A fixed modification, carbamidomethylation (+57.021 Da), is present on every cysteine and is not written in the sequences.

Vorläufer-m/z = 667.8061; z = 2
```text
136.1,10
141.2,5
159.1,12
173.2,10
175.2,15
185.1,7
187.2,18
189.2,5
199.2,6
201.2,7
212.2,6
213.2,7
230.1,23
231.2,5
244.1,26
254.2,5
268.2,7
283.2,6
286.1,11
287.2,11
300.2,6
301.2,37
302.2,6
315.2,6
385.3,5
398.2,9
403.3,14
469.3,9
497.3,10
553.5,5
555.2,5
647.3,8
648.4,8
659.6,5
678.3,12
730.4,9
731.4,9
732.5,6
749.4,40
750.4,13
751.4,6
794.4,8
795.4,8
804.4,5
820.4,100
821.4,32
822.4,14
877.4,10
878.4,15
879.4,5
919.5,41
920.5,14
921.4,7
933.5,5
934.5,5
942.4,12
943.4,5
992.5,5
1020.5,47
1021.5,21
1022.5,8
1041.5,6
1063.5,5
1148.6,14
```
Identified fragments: 175.2 y1 +R, 403.3 y3 +LD, 678.3 y5 +CD, 749.4 y6 +A, 820.4 y7 +A, 919.5 y8 +V, 1020.5 y9 +T, 1148.6 y11 +GA, 187.2 b2 +GE, 244.1 b3 +G, 315.2 b4 +A, 385.3 y3-H2O, 731.4 y6-H2O, 398.2 b5-H2O, 497.3 b6-H2O, 159.1 a2, 287.2 a4, 750.4 y6 13C, 821.4 y7 13C, 920.5 y8 13C, 1021.5 y9 13C
Hits:
* GEGATVAACDLDR: almost certain
Modifications: only the fixed ones
Monoisotopic mass: 1333.5932 Da
Precursor error: +3.3 ppm
Bonds covered: 9 of 12
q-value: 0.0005
Protein match: (3R)-3-hydroxyacyl-CoA dehydrogenase (HSD17B8, Q92506)
Taxon: Homo sapiens
Precursor neutral mass: 1333.598 Da
Cleavage: one end was not made by the enzyme
Stretches of unproven order: G1-E2, C9-D10, L11-D12

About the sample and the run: The sample was obtained from Homo sapiens. Tissue lysed in T-PER, FASP tryptic digestion, high-pH reversed-phase tip fractionation into 6 fractions; nanoLC (C18, 78 min gradient) on Orbitrap Fusion, label-free DDA with HCD and ion-trap MS2. The proteins underwent trypsin digestion. These are HCD spectra acquired on Orbitrap Fusion. Fragments were measured at unit resolution, so match them within 0.5 m/z.